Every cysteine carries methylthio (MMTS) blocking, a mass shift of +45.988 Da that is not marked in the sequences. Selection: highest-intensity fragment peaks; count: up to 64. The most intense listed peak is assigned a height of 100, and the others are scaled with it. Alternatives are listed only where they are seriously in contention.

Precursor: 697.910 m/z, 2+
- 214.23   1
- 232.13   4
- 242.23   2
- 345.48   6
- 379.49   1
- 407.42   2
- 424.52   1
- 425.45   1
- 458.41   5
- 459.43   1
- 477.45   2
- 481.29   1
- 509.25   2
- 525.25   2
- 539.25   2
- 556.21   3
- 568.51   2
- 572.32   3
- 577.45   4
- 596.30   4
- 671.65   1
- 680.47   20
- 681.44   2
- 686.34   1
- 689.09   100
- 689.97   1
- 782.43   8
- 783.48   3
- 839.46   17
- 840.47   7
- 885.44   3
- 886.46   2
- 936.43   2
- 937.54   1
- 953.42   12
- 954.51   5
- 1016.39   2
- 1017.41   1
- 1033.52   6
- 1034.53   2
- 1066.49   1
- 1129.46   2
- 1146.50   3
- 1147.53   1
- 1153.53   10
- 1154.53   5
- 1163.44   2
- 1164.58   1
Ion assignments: y2 at 232.13; y4 at 458.41; y5 at 572.32; y7 at 782.43; y8 at 839.46; y9 at 953.42; y11 at 1153.53; y11²⁺ at 577.45; b5 at 556.21; y11-H2O²⁺ at 568.51; b6-NH3 at 596.30; b10-NH3 at 1033.52; b11-NH3 at 1146.50; prec-H2O²⁺ at 689.09; y4 isotope at 459.43; y7 isotope at 783.48; y8 isotope at 840.47; y9 isotope at 954.51; b10-NH3 isotope at 1034.53; b11-NH3 isotope at 1147.53; y11 isotope at 1154.53
Candidate sequences:
#1 QISLNGPLNIIGR (very strong)
Elemental formula: C61H107N19O18
Monoisotopic mass: 1393.8041 Da
Share of listed intensity explained: 76%
Backbone bonds with an ion: 7 of 12
Neutral mass: 1393.805 Da
Stretches of unproven order: Q1-I2, S3-L4, P7-L8, G12-R13

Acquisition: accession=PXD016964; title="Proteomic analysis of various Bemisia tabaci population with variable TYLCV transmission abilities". The material is from Bemisia tabaci. Adults ground in liquid nitrogen, TCA-acetone precipitation, urea solubilisation, DTT reduction, MMTS blocking, trypsin digestion, SPE desalting; nanoLC C18 on LTQ Orbitrap Velos, top-10 DDA, triplicate injections with blanks. enzyme=trypsin. Recorded on LTQ Orbitrap Velos. Fragment masses are of low resolution, good to about 0.5 m/z.